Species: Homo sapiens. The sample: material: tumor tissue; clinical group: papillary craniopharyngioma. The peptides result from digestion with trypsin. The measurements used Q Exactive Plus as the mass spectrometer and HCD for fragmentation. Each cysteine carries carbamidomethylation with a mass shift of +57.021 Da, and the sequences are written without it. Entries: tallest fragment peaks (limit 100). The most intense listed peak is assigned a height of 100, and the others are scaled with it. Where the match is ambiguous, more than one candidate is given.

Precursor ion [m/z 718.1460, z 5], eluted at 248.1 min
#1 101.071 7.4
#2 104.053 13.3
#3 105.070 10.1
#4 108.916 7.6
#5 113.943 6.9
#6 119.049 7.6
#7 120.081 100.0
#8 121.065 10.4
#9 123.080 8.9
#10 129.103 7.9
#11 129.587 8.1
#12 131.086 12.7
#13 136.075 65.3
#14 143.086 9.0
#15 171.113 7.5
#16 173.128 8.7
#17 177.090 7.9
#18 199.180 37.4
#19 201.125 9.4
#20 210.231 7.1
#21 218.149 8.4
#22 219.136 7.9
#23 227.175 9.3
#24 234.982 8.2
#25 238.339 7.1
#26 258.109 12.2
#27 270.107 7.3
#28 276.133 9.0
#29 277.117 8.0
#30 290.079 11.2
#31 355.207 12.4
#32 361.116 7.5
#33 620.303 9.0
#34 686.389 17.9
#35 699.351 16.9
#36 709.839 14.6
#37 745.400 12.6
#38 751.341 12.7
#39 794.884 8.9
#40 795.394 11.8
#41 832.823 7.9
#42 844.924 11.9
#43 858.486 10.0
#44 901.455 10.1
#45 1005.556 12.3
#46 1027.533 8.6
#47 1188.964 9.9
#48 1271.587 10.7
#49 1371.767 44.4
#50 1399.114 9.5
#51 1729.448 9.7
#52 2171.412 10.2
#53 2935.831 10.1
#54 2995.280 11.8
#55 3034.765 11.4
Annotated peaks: 101.071 immonium Q, 104.053 immonium M, 120.081 immonium F, 129.103 y(1)-H2O, 136.075 immonium Y, 201.125 y(2)-NH3, 218.149 y(2), 276.133 b(2), 355.207 y(3), 361.116 internal EAC, 620.303 b(6), 699.351 y(6), 709.839 y(12)^2, 751.341 b(7), 794.884 y(14)^2, 1027.533 y(9), 1271.587 y(11)
Ranked matches: {"FQSSAVMALQEACEAYLVGLFEDTNLCAIHAK": "probable, 90%"}
Modified residues: only the fixed ones; Formula: C157H244N40O50S3; Precursor mass error: -0.2 ppm; Bond coverage: 10 of 31; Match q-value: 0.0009; From protein: Histone H3.1 (H3C1, P68431); Position in protein: 85-116